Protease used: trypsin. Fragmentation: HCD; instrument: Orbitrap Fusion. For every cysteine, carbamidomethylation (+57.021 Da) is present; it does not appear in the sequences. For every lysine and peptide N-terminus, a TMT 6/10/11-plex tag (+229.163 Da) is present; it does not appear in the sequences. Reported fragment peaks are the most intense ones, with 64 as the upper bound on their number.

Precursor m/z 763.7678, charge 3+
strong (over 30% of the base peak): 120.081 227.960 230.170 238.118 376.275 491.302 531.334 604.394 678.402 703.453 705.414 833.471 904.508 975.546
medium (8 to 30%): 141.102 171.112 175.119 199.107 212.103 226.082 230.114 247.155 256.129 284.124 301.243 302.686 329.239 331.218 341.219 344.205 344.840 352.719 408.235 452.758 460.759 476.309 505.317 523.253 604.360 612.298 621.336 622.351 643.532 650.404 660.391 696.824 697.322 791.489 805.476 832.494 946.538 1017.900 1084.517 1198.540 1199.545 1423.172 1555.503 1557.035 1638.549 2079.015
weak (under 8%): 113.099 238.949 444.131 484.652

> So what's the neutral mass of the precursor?
M = (m/z − 1.00728) × 3 = 2288.282 Da.

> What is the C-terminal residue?
Lysine, K.

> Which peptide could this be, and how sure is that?
1) VFQTQAAPTGLNEVLDK (confident, 99%)

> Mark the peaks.
120.08 (imm F) | 171.11 (int(GL)) | 199.11 (int(PT)) | 212.10 (int(QT-H2O)) | 230.11 (int(QT)) | 230.17 (whole tag) | 238.12 (int(PTG-H2O)) | 256.13 (int(PTG)) | 301.24 (a1+) | 329.24 (b1+) | 376.28 (y1+) | 408.24 (y5-NH3++) | 476.31 (b2+) | 491.30 (y2+) | 604.36 (b3+) | 612.30 (int(PTGLNE)) | 703.45 (y4+) | 705.41 (b4+) | 805.48 (a5+) | 832.49 (y5+) | 833.47 (b5+) | 904.51 (b6+) | 946.54 (y6+) | 975.55 (b7+)

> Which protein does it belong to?
Origin recognition complex subunit 3 (Orc3, Q9Y1B4), residues 265 to 281.

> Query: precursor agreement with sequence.
Compared with the calculated m/z (763.7667), the error amounts to +1.5 ppm.

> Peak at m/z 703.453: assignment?
It is y4+ at m/z 703.453: the last 4 residues (VLDK), charge 1+.

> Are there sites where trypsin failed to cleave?
The peptide contains none.